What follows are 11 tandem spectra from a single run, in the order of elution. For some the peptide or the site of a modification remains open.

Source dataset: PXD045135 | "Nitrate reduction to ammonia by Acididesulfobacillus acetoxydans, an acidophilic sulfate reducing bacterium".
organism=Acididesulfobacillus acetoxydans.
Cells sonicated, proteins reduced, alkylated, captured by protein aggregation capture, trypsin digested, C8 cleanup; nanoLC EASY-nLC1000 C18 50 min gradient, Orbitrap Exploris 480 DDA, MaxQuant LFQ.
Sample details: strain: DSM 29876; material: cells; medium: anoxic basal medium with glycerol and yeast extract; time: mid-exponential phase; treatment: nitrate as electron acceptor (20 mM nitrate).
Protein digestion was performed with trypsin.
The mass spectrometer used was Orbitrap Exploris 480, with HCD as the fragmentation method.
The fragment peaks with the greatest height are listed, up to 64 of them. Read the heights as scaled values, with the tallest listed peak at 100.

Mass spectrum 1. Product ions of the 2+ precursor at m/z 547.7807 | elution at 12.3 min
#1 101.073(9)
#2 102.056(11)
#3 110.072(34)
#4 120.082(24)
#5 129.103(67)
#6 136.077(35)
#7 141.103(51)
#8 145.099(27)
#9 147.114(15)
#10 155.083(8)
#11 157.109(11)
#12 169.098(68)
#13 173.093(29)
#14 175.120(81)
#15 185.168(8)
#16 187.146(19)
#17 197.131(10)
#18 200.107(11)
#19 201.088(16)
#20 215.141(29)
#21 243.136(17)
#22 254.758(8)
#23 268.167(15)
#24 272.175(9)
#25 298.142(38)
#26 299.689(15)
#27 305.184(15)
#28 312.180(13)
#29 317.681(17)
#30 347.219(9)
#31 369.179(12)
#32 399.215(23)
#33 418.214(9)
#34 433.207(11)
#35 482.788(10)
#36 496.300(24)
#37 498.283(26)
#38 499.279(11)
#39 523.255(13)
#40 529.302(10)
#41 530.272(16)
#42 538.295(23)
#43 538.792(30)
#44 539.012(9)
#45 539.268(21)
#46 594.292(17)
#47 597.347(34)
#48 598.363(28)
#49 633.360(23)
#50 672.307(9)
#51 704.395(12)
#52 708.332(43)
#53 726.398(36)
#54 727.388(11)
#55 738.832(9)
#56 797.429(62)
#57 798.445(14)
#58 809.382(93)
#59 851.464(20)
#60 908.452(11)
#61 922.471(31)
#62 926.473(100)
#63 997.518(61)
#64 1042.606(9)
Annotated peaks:
m/z 102.056: immonium E
m/z 110.072: immonium H
m/z 141.103: a2
m/z 157.109: y1-H2O
m/z 169.098: b2
m/z 173.093: int AE-CO
m/z 175.120: y1
m/z 201.088: int AE
m/z 298.142: b3
m/z 312.180: y2
m/z 369.179: b4
m/z 399.215: y3
m/z 498.283: y4
m/z 538.792: prec-H2O++
m/z 539.268: prec-NH3++
m/z 597.347: y5
m/z 726.398: y6
m/z 797.429: y7
m/z 908.452: y8-H2O
m/z 926.473: y8
m/z 997.518: y9
Assignment: PAEAEVVSHR - 0.90
Error: -4.4 ppm
Specificity: one end was not made by the enzyme

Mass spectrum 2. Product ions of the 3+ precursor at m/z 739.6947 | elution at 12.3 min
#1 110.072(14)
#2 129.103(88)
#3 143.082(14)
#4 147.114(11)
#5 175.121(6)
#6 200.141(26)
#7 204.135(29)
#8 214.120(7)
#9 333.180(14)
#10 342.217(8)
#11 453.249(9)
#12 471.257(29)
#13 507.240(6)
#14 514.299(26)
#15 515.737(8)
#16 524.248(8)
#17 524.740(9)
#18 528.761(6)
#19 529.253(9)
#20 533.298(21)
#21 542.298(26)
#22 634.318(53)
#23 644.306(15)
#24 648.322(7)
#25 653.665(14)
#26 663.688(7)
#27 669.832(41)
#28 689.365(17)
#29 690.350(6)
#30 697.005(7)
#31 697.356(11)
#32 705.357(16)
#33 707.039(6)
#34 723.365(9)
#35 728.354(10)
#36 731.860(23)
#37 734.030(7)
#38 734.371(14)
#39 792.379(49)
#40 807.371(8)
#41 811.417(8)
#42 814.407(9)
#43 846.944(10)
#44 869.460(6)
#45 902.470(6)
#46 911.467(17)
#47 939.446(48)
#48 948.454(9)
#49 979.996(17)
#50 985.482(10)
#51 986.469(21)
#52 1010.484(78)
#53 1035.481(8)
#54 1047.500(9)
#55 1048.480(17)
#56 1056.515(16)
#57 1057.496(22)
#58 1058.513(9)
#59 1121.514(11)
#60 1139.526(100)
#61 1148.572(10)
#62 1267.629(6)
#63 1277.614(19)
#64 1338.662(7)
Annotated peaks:
m/z 110.072: immonium H
m/z 129.103: y1-H2O
m/z 147.114: y1
m/z 507.240: y5
m/z 515.737: b10-NH3++
m/z 524.248: b10++
m/z 529.253: y11++
m/z 634.318: b5
m/z 644.306: y6
m/z 705.357: b6
m/z 734.030: prec-NH3+++
m/z 734.371: prec-NH3+++ 13C
m/z 792.379: y17++
m/z 814.407: y8
m/z 986.469: y10
m/z 1047.500: b10
m/z 1057.496: y11
Assignment: KYIDNANGNGLAGN[Deamidated]GLHESGSK - 0.45 or KYIDNAN[Deamidated]GNGLAGNGLHESGSK - 0.20 or KYIDNANGN[Deamidated]GLAGNGLHESGSK - 0.20 or none of these - 0.15

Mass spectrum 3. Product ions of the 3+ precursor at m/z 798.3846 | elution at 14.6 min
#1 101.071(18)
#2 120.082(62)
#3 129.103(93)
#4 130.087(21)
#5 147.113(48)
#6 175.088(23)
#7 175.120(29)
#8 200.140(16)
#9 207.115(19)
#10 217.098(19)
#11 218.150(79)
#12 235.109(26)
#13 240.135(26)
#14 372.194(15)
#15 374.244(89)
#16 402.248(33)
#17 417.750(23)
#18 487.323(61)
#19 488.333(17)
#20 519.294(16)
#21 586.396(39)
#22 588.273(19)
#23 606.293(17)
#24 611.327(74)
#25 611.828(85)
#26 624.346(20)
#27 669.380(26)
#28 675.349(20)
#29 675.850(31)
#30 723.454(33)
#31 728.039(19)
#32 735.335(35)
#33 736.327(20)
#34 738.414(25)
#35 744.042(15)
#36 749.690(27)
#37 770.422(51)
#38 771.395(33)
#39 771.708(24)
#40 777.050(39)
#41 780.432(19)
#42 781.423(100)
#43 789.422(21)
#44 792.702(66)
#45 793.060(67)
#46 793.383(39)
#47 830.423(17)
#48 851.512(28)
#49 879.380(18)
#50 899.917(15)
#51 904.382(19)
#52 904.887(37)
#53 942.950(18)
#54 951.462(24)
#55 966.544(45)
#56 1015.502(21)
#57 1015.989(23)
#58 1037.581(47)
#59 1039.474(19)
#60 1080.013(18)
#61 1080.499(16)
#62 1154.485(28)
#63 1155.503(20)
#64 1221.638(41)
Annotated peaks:
m/z 101.071: immonium Q
m/z 120.082: immonium F
m/z 129.103: y1-H2O
m/z 130.087: y1-NH3
m/z 147.113: y1
m/z 200.140: y2-H2O
m/z 207.115: a2
m/z 217.098: b2-H2O
m/z 218.150: y2
m/z 235.109: b2
m/z 374.244: y4
m/z 417.750: y8-NH3++
m/z 487.323: y5
m/z 519.294: y10++
m/z 586.396: y6
m/z 588.273: b5-H2O
m/z 606.293: b5
m/z 611.327: y11-H2O++
m/z 611.828: y11-NH3++
m/z 675.349: y12-H2O++
m/z 675.850: y12-NH3++
m/z 723.454: y7
m/z 735.335: b6
m/z 777.050: prec-CH4SO+++
m/z 792.702: prec-NH3+++
m/z 851.512: y8
m/z 879.380: b8
m/z 904.382: b15++
m/z 904.887: b15++ 13C
m/z 942.950: y17-NH3++
m/z 951.462: y17++
m/z 966.544: y9
m/z 1015.502: y18++
m/z 1037.581: y10
m/z 1080.013: y19++
m/z 1154.485: b10
m/z 1221.638: y11-H2O
Assignment: FSEKNESGM[Oxidation]QW[Oxidation]ADQHVIGVAK - 0.90
Error: +8.4 ppm

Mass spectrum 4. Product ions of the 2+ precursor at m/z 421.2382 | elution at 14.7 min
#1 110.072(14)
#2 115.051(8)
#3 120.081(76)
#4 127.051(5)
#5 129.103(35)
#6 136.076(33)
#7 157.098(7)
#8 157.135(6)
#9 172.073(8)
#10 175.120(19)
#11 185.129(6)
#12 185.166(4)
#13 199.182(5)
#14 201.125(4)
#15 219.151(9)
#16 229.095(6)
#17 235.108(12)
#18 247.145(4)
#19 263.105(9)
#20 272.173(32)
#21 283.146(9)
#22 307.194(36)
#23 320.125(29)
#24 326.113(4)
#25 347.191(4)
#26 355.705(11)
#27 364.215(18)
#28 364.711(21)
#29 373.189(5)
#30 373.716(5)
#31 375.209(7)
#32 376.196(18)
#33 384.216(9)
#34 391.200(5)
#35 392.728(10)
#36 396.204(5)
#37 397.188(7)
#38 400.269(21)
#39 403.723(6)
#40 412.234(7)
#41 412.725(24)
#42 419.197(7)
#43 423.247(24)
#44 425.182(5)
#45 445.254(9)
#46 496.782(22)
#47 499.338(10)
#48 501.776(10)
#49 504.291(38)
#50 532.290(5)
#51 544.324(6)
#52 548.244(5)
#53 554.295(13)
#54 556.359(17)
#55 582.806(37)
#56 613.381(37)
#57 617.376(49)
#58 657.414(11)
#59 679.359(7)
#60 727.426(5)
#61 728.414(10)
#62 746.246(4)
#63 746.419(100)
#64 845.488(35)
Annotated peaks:
m/z 115.051: b2
m/z 175.120: y1
m/z 229.095: b3
m/z 272.173: y2
m/z 307.194: y6++
m/z 326.113: b5-NH3
m/z 355.705: y7-NH3++
m/z 364.215: y7++
m/z 384.216: y8-NH3++
m/z 392.728: y8++
m/z 400.269: y3
m/z 412.234: prec-H2O++
m/z 412.725: prec-NH3++
m/z 425.182: b6-NH3
m/z 499.338: y4
m/z 556.359: y5
m/z 613.381: y6
m/z 727.426: y7
Assignment: GGNGGVKPR - 0.99
Error: +6.2 ppm
Specificity: one end was not made by the enzyme

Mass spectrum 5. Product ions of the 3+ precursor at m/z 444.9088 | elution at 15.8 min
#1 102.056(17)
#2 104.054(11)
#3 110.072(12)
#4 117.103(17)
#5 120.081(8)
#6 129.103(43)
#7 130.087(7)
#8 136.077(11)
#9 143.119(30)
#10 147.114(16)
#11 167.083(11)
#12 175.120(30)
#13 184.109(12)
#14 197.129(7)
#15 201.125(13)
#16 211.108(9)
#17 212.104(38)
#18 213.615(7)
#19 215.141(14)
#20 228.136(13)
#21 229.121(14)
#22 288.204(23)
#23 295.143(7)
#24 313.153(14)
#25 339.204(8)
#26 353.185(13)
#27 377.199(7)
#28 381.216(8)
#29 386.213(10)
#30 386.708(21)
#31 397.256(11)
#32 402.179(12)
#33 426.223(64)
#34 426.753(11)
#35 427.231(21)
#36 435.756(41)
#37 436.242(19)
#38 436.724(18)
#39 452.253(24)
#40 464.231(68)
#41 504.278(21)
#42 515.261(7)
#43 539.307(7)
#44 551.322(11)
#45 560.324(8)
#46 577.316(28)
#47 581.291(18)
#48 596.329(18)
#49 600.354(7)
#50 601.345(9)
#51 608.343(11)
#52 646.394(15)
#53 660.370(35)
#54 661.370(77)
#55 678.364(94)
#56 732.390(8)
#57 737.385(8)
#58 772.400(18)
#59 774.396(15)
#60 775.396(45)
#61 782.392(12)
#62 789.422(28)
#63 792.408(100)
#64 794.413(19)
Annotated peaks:
m/z 102.056: immonium E
m/z 110.072: immonium H
m/z 175.120: y1
m/z 213.615: y4++
m/z 353.185: b3
m/z 426.223: y4
m/z 452.253: b4
m/z 539.307: y5
m/z 551.322: b5
m/z 596.329: y6
m/z 608.343: b6
m/z 737.385: b7
m/z 782.392: y8
m/z 794.413: b8
Assignment: QLE[Dehydrated]VVGEGIGGHR - 0.80 or none of these - 0.20

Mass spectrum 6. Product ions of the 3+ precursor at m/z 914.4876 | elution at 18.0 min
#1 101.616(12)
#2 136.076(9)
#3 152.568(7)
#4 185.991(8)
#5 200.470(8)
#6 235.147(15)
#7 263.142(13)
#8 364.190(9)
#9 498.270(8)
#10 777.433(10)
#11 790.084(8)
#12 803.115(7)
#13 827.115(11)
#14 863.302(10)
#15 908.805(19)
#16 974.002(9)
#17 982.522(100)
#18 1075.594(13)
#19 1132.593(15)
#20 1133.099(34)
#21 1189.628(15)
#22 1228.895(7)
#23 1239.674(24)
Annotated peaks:
m/z 136.076: immonium Y
m/z 235.147: a2
m/z 263.142: b2
m/z 364.190: b3
m/z 974.002: y18-NH3++
m/z 982.522: y18++
m/z 1132.593: y21++
m/z 1133.099: y21++ 13C
m/z 1239.674: y23++
Assignment: YVTLNSVPAPHRLPAEHGQEGAQLR as its M+1 isotope - 0.60 or none of these - 0.40

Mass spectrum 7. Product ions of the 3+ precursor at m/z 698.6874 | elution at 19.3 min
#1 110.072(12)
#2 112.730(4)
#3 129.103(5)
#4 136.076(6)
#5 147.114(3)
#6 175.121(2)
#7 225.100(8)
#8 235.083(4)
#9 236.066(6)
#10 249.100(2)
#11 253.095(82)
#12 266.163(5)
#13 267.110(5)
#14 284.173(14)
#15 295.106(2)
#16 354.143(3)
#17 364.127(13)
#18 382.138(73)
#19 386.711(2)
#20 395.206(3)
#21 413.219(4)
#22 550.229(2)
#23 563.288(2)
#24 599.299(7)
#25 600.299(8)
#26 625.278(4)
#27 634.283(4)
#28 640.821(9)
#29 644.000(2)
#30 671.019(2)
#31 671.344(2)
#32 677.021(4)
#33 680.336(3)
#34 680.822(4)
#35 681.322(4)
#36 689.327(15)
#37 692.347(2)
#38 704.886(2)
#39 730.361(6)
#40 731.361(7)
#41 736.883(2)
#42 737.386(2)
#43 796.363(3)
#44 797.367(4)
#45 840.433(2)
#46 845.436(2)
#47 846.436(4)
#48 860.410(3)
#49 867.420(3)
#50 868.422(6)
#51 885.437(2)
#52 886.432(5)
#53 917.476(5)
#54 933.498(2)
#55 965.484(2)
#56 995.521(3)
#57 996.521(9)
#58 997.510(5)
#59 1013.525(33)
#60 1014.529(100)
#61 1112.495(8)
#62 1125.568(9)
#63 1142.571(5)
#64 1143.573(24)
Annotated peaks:
m/z 110.072: immonium H
m/z 136.076: immonium Y
m/z 175.121: y1
m/z 386.711: y6++
m/z 677.021: prec-CH4SO+++
m/z 692.347: prec-H2O+++
m/z 731.361: b7-H2O
m/z 736.883: y12++
m/z 737.386: y12++ 13C
m/z 845.436: b8-NH3
m/z 846.436: b8-NH3 13C
m/z 965.484: y17++
Assignment: YGGTEIKIENTDHM[Oxidation]ILSR as its M+1 isotope - 0.35 or none of these - 0.65

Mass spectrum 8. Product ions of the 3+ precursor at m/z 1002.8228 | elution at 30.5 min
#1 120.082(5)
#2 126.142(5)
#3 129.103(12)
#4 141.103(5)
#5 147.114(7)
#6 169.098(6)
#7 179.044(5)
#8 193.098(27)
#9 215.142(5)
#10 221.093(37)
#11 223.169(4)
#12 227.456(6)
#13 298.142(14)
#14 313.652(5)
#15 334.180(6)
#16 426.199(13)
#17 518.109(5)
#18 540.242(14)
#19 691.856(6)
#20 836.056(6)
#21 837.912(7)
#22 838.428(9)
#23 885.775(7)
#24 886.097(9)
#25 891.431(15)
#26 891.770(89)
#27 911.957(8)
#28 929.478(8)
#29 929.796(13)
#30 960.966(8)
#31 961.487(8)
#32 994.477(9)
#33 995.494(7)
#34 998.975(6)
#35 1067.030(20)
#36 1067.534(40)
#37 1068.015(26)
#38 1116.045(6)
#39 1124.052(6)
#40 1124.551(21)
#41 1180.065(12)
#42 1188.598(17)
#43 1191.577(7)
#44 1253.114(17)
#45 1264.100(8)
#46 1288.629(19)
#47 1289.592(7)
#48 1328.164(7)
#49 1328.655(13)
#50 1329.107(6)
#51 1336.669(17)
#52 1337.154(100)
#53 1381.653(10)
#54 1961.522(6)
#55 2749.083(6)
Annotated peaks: none made
Assignment: unassigned

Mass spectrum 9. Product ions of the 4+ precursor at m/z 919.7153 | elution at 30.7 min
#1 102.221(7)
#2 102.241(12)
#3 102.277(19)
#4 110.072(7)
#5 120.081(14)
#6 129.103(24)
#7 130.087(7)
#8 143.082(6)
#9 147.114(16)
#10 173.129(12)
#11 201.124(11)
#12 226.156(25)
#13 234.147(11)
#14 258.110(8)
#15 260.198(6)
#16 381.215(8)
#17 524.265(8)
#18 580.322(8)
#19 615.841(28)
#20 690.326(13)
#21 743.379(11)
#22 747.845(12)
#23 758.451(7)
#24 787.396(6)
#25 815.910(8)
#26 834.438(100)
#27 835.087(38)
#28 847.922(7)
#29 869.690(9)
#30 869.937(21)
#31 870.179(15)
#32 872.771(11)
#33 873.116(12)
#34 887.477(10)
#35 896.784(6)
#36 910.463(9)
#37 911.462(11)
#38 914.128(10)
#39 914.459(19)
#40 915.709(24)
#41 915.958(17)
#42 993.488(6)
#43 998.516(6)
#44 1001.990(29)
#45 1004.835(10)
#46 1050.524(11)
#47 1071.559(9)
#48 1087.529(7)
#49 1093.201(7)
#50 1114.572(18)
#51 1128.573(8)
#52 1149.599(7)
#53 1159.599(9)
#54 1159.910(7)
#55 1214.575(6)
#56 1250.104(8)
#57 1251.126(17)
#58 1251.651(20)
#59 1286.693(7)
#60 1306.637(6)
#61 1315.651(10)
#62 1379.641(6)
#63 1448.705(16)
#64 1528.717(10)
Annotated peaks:
m/z 110.072: immonium H
m/z 120.081: immonium F
m/z 129.103: y1-H2O
m/z 130.087: y1-NH3
m/z 147.114: y1
m/z 173.129: a2
m/z 201.124: b2
m/z 234.147: y2
m/z 381.215: y3
m/z 524.265: y9++
m/z 690.326: y13++
m/z 743.379: y21+++
m/z 747.845: y14++
m/z 910.463: y8
m/z 998.516: b9
m/z 1001.990: y19++
m/z 1114.572: y21++
m/z 1306.637: b25-NH3++
m/z 1379.641: y13
m/z 1448.705: b13
m/z 1528.717: b14-NH3
Assignment: TVAQQHGLYATFMPKPLQGIN[Deamidated]GSGMHSNQSLFSK - 0.85 or none of these - 0.15
Error: +9.4 ppm

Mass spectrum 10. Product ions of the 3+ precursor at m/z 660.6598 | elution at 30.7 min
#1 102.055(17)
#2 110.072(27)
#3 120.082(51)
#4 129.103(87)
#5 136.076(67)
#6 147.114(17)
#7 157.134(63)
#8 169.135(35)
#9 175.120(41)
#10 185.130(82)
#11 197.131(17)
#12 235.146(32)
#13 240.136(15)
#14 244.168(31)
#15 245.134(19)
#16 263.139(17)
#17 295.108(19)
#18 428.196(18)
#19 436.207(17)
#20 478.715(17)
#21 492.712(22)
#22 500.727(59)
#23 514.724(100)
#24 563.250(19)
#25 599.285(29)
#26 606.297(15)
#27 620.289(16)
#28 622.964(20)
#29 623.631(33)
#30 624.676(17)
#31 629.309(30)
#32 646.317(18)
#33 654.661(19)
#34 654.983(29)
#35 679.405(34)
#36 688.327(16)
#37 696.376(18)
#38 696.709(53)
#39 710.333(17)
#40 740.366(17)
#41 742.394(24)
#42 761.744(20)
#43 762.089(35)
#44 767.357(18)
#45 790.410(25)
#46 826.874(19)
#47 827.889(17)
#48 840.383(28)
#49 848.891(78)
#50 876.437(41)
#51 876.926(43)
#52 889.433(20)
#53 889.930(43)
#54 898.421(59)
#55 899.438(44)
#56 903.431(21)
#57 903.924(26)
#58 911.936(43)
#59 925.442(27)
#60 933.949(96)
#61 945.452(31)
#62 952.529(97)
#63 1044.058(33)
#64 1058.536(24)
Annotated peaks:
m/z 136.076: immonium Y
m/z 157.134: a2
m/z 175.120: y1
m/z 185.130: b2
m/z 599.285: y14+++
m/z 622.964: y15+++
m/z 629.309: y4
m/z 654.661: prec-H2O+++
m/z 654.983: prec-NH3+++
m/z 710.333: y11++
m/z 742.394: y5
m/z 767.357: y12++
m/z 840.383: y13-NH3++
m/z 848.891: y13++
m/z 889.433: y14-H2O++
m/z 898.421: y14++
m/z 925.442: y15-NH3++
m/z 933.949: y15++
m/z 952.529: y7
Assignment: LAVYNAQTEPLIQYYR, carrying a calcium ion in place of two protons (+37.947 Da) at an undetermined site - 0.90

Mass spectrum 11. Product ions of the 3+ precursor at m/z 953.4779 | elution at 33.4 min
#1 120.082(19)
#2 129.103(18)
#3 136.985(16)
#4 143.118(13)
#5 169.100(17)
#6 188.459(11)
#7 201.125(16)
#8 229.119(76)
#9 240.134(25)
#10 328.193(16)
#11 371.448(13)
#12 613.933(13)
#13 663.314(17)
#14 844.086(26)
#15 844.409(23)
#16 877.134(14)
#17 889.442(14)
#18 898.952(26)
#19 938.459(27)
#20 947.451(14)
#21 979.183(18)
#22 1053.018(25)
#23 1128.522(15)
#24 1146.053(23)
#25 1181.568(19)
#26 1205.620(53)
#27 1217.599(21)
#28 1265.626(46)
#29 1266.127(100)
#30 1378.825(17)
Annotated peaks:
m/z 120.082: immonium F
m/z 169.100: int PA
m/z 201.125: a2
m/z 229.119: b2
m/z 240.134: int PAA
m/z 328.193: b3
m/z 844.086: y24+++
m/z 938.459: y8
m/z 947.451: prec-NH3+++
m/z 1053.018: y20++
m/z 1146.053: y21++
m/z 1181.568: y22++
m/z 1205.620: y11
m/z 1265.626: y24++
m/z 1266.127: y24++ 13C
Assignment: VEVPAAWADAADQAKEPGLSGETEFLR as its M+1 isotope - 0.90